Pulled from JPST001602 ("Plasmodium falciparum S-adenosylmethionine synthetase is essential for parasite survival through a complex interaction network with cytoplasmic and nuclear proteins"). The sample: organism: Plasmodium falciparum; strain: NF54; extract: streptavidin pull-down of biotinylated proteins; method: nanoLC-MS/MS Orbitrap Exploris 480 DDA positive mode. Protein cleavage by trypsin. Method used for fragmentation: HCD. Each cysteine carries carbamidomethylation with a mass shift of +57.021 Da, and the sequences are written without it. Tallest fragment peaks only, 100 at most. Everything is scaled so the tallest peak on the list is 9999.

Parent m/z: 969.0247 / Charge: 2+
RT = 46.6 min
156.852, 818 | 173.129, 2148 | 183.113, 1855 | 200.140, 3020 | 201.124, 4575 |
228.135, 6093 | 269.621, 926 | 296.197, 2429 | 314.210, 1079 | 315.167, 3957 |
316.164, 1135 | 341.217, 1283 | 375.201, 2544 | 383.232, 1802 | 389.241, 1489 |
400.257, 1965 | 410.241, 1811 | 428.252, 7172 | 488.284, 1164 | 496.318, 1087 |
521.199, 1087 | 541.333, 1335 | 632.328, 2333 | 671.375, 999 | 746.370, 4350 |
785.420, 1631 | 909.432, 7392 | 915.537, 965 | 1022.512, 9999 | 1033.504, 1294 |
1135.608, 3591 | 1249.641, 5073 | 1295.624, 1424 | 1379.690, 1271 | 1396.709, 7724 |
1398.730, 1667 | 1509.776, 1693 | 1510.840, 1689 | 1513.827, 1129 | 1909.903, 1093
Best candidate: ISLNIFNILYNNEIEK
Match probability: 0.99
Molecular formula: C89H141N21O27 | Calculated monoisotopic mass: 1936.0306 Da | Backbone bonds with an ion: 11 of 15 | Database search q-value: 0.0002 | Order not fixed by the main ion series: I1-S2, N12-E13, I14-K16
Annotation:
m/z 173.129: a2
m/z 183.113: b2-H2O
m/z 200.140: LN-CO internal
m/z 201.124: b2
m/z 228.135: LN internal
m/z 296.197: b3-H2O
m/z 314.210: b3
m/z 315.167: SLN internal
m/z 341.217: LNI internal
m/z 375.201: NIF internal
m/z 389.241: y3
m/z 400.257: a4
m/z 410.241: b4-H2O
m/z 428.252: b4
m/z 488.284: LNIF internal
m/z 521.199: YNNE internal
m/z 541.333: b5
m/z 632.328: y5
m/z 671.375: b6-NH3
m/z 746.370: y6
m/z 785.420: b7-NH3
m/z 909.432: y7
m/z 915.537: b8
m/z 1022.512: y8
m/z 1135.608: y9
m/z 1249.641: y10
m/z 1379.690: y11-NH3
m/z 1396.709: y11
m/z 1509.776: y12